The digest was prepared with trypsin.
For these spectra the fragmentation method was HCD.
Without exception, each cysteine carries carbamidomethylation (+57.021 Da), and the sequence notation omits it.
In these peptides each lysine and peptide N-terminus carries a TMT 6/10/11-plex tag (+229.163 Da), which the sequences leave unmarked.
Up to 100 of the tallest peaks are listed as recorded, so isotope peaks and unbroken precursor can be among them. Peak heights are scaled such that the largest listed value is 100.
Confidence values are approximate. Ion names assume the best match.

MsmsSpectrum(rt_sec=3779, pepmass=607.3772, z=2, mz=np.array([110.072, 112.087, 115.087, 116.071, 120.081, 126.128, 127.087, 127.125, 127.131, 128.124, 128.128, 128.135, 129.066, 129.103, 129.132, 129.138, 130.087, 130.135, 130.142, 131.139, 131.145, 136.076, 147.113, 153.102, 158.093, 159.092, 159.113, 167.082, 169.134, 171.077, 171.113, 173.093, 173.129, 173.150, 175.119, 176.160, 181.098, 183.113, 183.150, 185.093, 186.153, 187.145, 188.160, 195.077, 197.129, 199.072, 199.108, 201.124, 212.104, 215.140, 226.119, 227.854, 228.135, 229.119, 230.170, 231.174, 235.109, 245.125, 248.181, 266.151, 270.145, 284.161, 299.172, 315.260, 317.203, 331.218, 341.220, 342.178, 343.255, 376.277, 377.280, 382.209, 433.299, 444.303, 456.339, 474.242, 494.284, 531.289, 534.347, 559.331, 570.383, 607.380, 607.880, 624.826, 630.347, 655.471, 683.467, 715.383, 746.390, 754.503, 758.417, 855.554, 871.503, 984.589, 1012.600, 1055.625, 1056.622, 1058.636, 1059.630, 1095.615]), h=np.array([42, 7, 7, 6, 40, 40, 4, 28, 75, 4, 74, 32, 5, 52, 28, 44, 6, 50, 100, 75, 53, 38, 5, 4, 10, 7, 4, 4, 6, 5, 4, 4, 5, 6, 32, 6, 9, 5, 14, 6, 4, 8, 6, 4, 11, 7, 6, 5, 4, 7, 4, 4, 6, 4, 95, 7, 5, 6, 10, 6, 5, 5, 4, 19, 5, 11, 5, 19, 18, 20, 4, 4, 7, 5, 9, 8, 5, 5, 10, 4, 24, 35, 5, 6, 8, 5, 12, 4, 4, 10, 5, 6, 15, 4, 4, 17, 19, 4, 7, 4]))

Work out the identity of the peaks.
- y1 +R, 175.12
- y5, 531.29
- y5²⁺, 266.15
- y7 +NI, 758.42
- y8 +I, 871.50
- b1 +I, 343.26
- b2 +I, 456.34
- b3 +N, 570.38
- b4 +I, 683.47
- b5 +A, 754.50
- b6 +T, 855.55
- y1-NH3, 158.09
- y2-NH3, 245.13
- y3-NH3, 342.18
- a1, 315.26
- a4, 655.47
- precursor²⁺, 607.38
- int ATP, 270.15
- int NIA, 299.17
- int INI, 341.22
- Imm-R-NH3, 112.09
- intact tag, 230.17
- reporter ion, 126.13
- reporter ion, 127.13
- reporter ion, 127.13
- reporter ion, 128.12
- reporter ion, 128.13
- reporter ion, 128.14
- reporter ion, 129.13
- reporter ion, 129.14
- reporter ion, 130.14
- reporter ion, 130.14
- reporter ion, 131.14
- reporter ion, 131.15
- intact tag+i, 231.17
- precursor²⁺+i, 607.88

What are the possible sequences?
IINIATPSR (99%)

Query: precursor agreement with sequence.
The calculated value is m/z 607.3769, and the resulting error is +0.4 ppm.

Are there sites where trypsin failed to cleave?
There are none.

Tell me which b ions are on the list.
b1, b2, b3, b4, b5 and b6.